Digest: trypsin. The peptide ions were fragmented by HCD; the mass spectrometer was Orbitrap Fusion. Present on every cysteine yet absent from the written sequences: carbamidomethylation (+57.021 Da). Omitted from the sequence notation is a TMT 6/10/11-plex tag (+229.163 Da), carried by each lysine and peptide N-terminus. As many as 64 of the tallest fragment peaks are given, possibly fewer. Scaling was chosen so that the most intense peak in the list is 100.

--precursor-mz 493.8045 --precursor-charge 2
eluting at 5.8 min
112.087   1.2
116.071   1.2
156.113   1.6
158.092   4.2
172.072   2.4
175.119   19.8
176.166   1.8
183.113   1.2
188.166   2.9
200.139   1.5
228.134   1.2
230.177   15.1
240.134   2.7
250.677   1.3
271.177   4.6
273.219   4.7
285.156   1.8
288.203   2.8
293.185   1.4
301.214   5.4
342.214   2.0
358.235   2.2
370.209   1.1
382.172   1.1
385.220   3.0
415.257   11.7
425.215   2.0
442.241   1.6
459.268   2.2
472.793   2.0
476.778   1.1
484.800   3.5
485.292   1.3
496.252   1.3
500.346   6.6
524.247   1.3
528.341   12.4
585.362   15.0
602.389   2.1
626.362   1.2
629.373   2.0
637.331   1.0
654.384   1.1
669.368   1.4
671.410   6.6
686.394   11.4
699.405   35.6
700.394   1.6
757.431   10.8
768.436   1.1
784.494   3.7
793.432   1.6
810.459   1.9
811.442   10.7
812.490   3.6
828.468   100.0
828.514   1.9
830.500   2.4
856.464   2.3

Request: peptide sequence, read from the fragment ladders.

Precursor m/z = 493.8045, charge = 2+, neutral mass = 985.594 Da.

y-ion series, C-terminus onward, starting at 19.018 (water plus a proton):
y1 175.119: +156.101 = R
y2 288.203: +113.084 = L/I
y4 459.268: +171.065 = tentatively G + N, order unknown
y6 629.373: +170.105 = tentatively A + V, or G + L/I, order unknown
y7 686.394: +57.021 = G
Gap from the last y ion to MH+: 300.21 = A with the terminal +229.16

b series | from N-terminus | start H+ (1.007):
b1 301.214: +300.207 = A with the terminal +229.16
b2 358.235: +57.021 = G
b3 415.257: +57.022 = G
b4 528.341: +113.084 = L/I
b5 585.362: +57.021 = G
b6 699.405: +114.043 = N
b7 812.490: +113.085 = L/I
From the end of the b ladder to the whole peptide (MH+, less water): 156.10 = R

The peptide that matches is AGGIGNIR, with a calculated mass of 985.587 Da. The masses do not tell L from I, so that choice is not read from the ladders.

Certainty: almost certain
Annotated peaks: 699.405 = b6, 175.119 = y1, 585.362 = b5, 528.341 = b4, 415.257 = b3, 686.394 = y7, 500.346 = a4, 671.410 = a6, 301.214 = b1, 273.219 = a1, 271.177 = y2-NH3, 158.092 = y1-NH3, 784.494 = a7, 812.490 = b7, 484.800 = parent-H2O^2, 385.220 = y3-NH3, 288.203 = y2, 358.235 = b2, 459.268 = y4, 629.373 = y6, 285.156 = internal IGN, 442.241 = y4-NH3, 669.368 = y7-NH3, 485.292 = parent-NH3^2, 112.087 = immonium R-NH3, 228.134 = internal GGI